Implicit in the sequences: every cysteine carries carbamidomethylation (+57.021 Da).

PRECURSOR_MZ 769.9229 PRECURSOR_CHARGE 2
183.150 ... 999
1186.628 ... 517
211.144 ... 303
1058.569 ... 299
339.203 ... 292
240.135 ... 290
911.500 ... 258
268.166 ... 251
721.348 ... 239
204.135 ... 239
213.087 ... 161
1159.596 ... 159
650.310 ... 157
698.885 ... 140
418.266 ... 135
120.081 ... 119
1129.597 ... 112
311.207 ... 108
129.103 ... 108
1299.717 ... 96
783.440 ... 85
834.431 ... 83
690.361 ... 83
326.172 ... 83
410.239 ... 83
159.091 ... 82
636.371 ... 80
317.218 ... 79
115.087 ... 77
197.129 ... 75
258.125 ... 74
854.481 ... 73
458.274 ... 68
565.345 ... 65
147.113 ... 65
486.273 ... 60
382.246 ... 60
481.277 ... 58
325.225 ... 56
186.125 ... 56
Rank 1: AAPIGAFGAFAFTIGK, probability 99%
Calculated monoisotopic mass: 1537.8293 Da; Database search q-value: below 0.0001; Protein: C4-dicarboxylate transport protein (dctA, A1BBD2); Organism: Paracoccus denitrificans
Peak annotations:
| m/z | ion |
|---|---|
| 147.113 | y1 |
| 204.135 | y2 |
| 317.218 | y3 |
| 418.266 | y4 |
| 636.371 | y6 |
| 783.440 | y7 |
| 854.481 | y8 |
| 911.500 | y9 |
| 1058.569 | y10 |
| 1129.597 | y11 |
| 1186.628 | y12 |
| 1299.717 | y13 |
| 698.885 | y14^2 |
| 240.135 | b3 |
| 410.239 | b5 |
| 481.277 | b6 |
| 129.103 | y1-H2O |
| 186.125 | y2-H2O |
| 115.087 | a2 |
| 382.246 | a5 |
| 183.150 | internal PI-CO |
| 211.144 | internal PI |
| 268.166 | internal PIG |
| 339.203 | internal APIG |
| 486.273 | internal PIGAF |
| 120.081 | Imm-F |
Further peaks fit a co-eluting peptide: MTTADGWVLTAPDLLASTTEGR (3+, m/z 769.38): y6 650.310, y7 721.348, y8 834.431, y11 1159.596

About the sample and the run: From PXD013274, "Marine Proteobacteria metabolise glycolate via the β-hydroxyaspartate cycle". Origin (species): Paracoccus denitrificans PD1222. Conditions of this sample: strain: PD1222; material: cells; time: mid-exponential phase; extract: SDS lysate, tryptic peptides (SP3). Proteins were digested with trypsin. Data were collected on Q Exactive.